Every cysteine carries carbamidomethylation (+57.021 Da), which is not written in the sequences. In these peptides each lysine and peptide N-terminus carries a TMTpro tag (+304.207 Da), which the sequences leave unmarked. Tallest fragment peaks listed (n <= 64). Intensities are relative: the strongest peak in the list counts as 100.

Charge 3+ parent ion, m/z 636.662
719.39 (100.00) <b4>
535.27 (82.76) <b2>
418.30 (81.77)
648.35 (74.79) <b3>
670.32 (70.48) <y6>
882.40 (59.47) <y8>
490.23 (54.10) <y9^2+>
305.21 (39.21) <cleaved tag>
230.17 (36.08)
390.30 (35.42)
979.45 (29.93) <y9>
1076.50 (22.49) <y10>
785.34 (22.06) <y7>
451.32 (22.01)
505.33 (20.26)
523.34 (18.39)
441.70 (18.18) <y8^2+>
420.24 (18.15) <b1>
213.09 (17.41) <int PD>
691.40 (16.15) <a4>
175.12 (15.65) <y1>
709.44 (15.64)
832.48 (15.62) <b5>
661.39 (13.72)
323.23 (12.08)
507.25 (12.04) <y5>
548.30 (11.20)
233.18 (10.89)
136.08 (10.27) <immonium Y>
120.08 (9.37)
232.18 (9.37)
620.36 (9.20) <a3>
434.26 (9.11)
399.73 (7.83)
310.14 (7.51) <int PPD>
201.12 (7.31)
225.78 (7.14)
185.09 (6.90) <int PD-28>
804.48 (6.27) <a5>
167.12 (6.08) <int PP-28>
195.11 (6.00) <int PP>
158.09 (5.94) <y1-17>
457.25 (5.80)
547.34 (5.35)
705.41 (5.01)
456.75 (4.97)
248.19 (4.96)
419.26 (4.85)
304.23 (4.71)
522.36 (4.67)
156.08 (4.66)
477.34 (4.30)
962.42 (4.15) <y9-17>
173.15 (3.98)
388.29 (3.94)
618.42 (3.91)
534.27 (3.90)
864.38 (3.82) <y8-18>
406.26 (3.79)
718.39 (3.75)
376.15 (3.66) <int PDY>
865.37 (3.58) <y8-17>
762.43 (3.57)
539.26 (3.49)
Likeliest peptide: DDLALPPPDYGTSSR, 0.99
Molecular formula: C77[13C]7H131N19[15N]2O29; Cleavages seen: 11 of 14; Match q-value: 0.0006; Protein match: BAR/IMD domain-containing adapter protein 2 (Baiap2, Q6GMN2); Species: Rattus norvegicus

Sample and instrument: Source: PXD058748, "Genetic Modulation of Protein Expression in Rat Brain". The sample comes from Rattus norvegicus. Recorded for this sample: material: whole brain. The sample was digested using trypsin. The fragmentation method was HCD, and the measurements were made on Orbitrap Fusion.